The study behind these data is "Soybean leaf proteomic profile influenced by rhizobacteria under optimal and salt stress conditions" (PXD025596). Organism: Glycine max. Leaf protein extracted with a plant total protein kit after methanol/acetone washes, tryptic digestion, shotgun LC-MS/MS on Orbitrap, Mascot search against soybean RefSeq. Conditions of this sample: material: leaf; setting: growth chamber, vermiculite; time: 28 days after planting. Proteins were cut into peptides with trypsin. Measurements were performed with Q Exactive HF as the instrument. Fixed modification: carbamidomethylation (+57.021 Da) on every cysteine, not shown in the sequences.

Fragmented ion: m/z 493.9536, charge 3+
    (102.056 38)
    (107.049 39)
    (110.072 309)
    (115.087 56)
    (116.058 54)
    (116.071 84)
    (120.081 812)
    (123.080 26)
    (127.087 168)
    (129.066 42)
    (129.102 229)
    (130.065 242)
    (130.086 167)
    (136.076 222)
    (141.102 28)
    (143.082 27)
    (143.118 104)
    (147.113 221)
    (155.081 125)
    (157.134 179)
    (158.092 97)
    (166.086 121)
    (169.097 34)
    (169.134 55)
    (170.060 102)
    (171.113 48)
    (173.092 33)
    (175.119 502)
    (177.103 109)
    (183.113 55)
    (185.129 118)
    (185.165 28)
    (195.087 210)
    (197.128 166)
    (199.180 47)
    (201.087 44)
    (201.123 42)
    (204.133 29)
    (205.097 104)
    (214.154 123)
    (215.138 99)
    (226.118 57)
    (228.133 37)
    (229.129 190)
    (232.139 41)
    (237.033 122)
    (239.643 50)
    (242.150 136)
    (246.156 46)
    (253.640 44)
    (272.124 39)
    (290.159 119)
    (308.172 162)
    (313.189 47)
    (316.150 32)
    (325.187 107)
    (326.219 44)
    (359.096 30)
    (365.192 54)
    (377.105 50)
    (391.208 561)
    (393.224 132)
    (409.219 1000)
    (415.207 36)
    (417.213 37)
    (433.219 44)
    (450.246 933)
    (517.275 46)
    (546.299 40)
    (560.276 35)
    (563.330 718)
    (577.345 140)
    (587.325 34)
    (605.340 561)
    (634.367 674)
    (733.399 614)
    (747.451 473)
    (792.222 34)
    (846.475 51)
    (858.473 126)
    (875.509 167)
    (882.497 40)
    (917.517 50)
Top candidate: HGLTPVQLALGFAR - 99%
Chemical formula: C68H110N20O17
Precursor mass error: +2.2 ppm
Intensity explained: 76%
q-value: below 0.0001
Protein match: NADP-dependent oxidoreductase domain-containing protein (LOC100817823, I1JB81)
Location: 355-368
Observed mass: 1478.839 Da
Marked peaks:
409.22	b4
450.25	y4
120.08	imm(F)
563.33	y5
634.37	y6
733.40	b7
391.21	b4-H2O
605.34	b6
175.12	y1
747.45	y7
110.07	imm(H)
195.09	b2
229.13	y2-NH3
157.13	LA-CO internal
875.51	y8
197.13	PV internal
308.17	b3
577.35	a6
242.15	QL internal
393.22	y3
214.15	QL-CO internal
290.16	b3-H2O
185.13	LA internal
177.10	GF-CO internal
325.19	PVQ internal
205.10	GF internal
143.12	GL-CO internal
215.14	LT internal
158.09	y1-NH3
169.13	PV-CO internal
846.48	b8
917.52	b9
171.11	GL internal
313.19	QLA internal
246.16	y2
253.64	b5++
433.22	y4-NH3
546.30	y5-NH3
228.13	VQ internal
587.33	b6-H2O